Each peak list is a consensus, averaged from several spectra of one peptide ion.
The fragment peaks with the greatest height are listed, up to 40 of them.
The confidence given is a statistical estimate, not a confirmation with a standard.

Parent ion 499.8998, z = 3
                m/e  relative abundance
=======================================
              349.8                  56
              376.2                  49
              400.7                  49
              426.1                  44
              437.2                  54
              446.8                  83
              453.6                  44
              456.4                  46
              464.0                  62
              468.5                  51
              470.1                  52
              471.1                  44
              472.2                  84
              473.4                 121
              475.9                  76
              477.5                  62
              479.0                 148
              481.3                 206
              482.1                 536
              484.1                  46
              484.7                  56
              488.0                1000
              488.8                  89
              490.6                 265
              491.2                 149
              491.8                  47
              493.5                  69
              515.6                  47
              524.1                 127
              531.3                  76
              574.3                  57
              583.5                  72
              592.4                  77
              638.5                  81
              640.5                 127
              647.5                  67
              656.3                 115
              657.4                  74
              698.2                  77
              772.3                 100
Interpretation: DAQTTLVASSSDM[Oxidation]R
Chance of being right: 90%
Mods: oxidation on M13
Theoretical neutral mass: 1496.6777 Da
Explained intensity: 37%
Bond coverage: 6 of 13
From protein: Nucleoporin nup82 (nup82, Q9P382)
Protein positions: 755-768
Taxon: Schizosaccharomyces pombe
Residues whose order the peaks leave open: D1-A2, L6-A8, D12-R14
Matched peaks:
437.2 y3
524.1 y4
698.2 y6
491.2 y9++
592.4 y11++
656.3 y12++
488.0 b10++
479.0 b10-H2O++

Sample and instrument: Organism: Schizosaccharomyces pombe. Tandem mass spectra were obtained by CID. Fragment m/z values are accurate only to about 0.5.